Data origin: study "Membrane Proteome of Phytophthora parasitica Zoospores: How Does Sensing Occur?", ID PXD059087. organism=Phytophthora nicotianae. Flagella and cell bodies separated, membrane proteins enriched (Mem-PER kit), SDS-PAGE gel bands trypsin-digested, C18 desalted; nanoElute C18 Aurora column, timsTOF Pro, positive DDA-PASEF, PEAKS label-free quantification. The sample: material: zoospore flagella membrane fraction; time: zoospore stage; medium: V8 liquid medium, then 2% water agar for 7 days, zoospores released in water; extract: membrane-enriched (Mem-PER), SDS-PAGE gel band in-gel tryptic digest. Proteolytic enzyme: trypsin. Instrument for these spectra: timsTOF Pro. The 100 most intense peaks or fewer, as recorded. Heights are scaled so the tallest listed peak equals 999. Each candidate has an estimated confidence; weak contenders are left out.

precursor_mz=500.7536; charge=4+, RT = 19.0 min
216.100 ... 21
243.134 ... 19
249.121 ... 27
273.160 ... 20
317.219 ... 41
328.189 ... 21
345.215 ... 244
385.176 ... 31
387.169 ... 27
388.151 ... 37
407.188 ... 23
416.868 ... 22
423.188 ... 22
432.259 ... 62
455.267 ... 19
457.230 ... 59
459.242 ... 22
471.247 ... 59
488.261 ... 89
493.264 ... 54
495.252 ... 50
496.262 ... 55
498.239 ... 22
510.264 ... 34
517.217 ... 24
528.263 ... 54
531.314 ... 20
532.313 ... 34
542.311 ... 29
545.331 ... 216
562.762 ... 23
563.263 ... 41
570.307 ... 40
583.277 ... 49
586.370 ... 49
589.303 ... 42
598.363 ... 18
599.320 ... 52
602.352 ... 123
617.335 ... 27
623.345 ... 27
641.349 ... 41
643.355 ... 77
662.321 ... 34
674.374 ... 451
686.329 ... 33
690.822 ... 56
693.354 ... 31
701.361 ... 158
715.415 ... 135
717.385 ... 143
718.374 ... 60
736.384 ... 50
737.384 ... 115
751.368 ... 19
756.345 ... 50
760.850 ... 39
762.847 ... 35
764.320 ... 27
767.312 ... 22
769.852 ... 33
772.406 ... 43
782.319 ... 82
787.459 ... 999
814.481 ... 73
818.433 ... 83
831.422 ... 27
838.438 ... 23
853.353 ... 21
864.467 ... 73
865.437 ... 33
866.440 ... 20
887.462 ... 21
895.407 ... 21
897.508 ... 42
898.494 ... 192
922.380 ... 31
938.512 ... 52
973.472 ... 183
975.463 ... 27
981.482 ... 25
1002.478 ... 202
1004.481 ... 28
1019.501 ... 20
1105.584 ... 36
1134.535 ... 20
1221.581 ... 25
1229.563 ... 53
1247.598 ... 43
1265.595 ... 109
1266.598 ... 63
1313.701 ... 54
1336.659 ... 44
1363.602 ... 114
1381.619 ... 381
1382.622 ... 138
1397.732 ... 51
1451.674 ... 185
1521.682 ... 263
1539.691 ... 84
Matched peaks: 345.215 [y3 +PTK] | 531.314 [y5 +SV] | 602.352 [y6 +A] | 717.385 [y7 +D] | 818.433 [y8 +T] | 981.482 [y9 +Y] | 617.335 [b5] | 1019.501 [b8 +HQH] | 510.264 [b8(2+)] | 328.189 [y3-NH3] | 1229.563 [y11-NH3] | 387.169 [b3-H2O] | 388.151 [b3-NH3] | 599.320 [b5-H2O] | 736.384 [b6-H2O] | 865.437 [b7-NH3] | 1002.478 [b8-NH3] | 583.277 [b9-NH3(2+)] | 1265.595 [b10-H2O] | 1381.619 [b11-NH3] | 690.822 [b11-H2O(2+)] | 1451.674 [b12-H2O] | 1539.691 [b13-NH3] | 769.852 [b13-H2O(2+)] | 496.262 [p-H2O(4+)] | 866.440 [b7-NH3+i] | 1266.598 [b10-H2O+i] | 1382.622 [b11-NH3+i]
Shortlist:
#1 QFEVLHQHYTDASVPTK, probable, 90%
Mods: none; Molecular formula: C90H134N24O28; Matched intensity: 31%; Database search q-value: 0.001; Observed mass: 1998.985 Da; Stretches of unproven order: Q1-L5, H6-H8, S13-V14, P15-K17